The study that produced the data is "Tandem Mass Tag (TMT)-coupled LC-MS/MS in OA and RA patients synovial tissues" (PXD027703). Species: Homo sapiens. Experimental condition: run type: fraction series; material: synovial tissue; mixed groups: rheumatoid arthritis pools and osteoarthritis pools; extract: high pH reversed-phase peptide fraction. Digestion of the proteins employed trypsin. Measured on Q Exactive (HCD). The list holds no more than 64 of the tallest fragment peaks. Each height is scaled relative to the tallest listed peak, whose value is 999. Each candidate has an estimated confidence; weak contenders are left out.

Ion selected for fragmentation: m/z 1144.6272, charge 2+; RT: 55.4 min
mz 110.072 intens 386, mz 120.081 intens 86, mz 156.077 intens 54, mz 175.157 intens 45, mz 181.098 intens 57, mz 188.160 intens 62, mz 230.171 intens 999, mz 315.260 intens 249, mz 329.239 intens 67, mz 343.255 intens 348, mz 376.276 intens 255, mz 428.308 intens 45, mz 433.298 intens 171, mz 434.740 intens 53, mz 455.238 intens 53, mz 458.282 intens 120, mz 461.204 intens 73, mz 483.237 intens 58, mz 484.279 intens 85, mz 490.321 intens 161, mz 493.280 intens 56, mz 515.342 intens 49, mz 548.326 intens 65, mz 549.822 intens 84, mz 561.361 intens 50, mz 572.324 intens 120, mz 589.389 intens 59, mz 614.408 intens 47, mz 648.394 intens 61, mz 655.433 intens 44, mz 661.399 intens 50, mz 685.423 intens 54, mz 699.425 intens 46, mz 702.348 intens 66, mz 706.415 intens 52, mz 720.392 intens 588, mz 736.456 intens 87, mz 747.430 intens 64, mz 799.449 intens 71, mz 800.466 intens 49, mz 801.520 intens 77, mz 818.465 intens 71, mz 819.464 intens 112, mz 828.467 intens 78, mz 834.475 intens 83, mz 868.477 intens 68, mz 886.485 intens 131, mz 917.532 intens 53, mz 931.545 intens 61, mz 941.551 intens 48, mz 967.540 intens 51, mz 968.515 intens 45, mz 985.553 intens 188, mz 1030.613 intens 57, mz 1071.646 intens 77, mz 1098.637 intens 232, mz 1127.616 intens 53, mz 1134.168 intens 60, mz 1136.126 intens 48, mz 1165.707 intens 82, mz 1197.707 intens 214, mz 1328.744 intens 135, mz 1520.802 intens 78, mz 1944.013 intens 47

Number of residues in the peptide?
15 residues.

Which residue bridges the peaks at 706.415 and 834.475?
A difference of 128.060 is observed; it matches glutamine (Q), residue mass 128.059.

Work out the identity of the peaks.
mz,ion
376.276,y1 +K(tmt)
706.415,y4 +AQM
834.475,y5 +Q
343.255,b1 +(tmt)-L
458.282,b2 +D
699.425,b4 +LQ
828.467,b5 +E
941.551,b6 +I
315.260,a1
230.171,intact tag

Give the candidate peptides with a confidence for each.
#1 (tmt)-LDLQEINNWVQAQMK(tmt) - firm

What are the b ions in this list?
b1, b2, b4, b5 and b6.

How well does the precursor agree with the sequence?
Calculation gives m/z 1144.6273, hence an error of -0.1 ppm.

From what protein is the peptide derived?
Pigment epithelium-derived factor (SERPINF1, P36955), residues 175 to 189.